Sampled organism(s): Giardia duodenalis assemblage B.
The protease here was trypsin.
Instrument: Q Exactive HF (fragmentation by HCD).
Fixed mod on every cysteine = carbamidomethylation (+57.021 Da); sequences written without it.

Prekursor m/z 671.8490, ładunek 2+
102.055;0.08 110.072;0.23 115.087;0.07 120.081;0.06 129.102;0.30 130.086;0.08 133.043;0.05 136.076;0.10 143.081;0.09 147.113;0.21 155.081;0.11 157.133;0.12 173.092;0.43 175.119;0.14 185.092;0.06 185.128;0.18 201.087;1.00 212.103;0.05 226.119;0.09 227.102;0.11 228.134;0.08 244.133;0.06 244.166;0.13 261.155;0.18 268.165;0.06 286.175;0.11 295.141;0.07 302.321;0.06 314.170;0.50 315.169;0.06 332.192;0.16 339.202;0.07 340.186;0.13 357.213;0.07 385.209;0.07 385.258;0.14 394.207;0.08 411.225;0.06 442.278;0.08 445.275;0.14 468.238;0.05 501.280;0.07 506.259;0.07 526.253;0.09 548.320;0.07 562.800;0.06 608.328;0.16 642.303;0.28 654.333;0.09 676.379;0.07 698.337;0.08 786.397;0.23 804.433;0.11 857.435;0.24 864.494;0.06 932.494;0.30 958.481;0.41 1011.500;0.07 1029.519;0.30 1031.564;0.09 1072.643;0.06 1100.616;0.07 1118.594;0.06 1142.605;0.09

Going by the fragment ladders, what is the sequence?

Precursor m/z = 671.8490, charge = 2+, neutral mass = 1341.683 Da.

The y ladder begins at 19.018 (water plus a proton) and is read from the C-terminus:
y1 147.113: +128.095 = K
y2 261.155: +114.042 = N
y3 332.192: +71.037 = A
y4 445.275: +113.083 = L/I
y? 786.397: +341.122 = residues left unassigned
y? 857.435: +71.038 = A
y? 958.481: +101.046 = T
y? 1029.519: +71.038 = A
y? 1142.605: +113.086 = L/I
Final y -> MH+: 200.09 = a gap consistent with A + E

b ions, from the N-terminus, starting at a proton (1.007):
b2 201.087: +200.080 = a gap consistent with A + E
b3 314.170: +113.083 = L/I
b4 385.209: +71.039 = A
b? 1011.500: +626.291 = residues left unassigned
Between the last b ion and the whole peptide (MH+ - H2O): 313.18 = residues left unassigned

Reading, N- to C-terminus: <200.080>LATA<341.122>LANK (unresolved stretches are given as masses). L = Leu or Ile.

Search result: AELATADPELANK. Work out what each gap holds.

200.080 Da is AE, whose residues add up to 200.080.
341.122 Da is DPE, whose residues add up to 341.122.
The peptide's calculated mass is 1341.678 Da.

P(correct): 0.99
Explained peaks: 102.055 is Imm-E | 129.102 is y1-H2O | 130.086 is y1-NH3 | 147.113 is y1 | 157.133 is int LA-CO | 173.092 is a2 | 185.128 is int LA | 201.087 is b2 | 227.102 is int PE | 261.155 is y2 | 286.175 is a3 | 314.170 is b3 | 315.169 is y3-NH3 | 332.192 is y3 | 340.186 is int PEL | 357.213 is a4 | 385.209 is b4 | 411.225 is int PELA | 445.275 is y4 | 506.259 is y10-H2O^2 | 562.800 is y11-H2O^2 | 786.397 is y7 | 857.435 is y8 | 958.481 is y9 | 1011.500 is b10 | 1029.519 is y10 | 1142.605 is y11
Further peaks fit a co-eluting peptide: AGPSVQQQYPIR, charge 2, m/z 672.36; its peaks: 175.119 is y1 | 226.119 is b3 | 385.258 is y3 | 548.320 is y4 | 676.379 is y5 | 804.433 is y6 | 932.494 is y7 | 1031.564 is y8 | 1118.594 is y9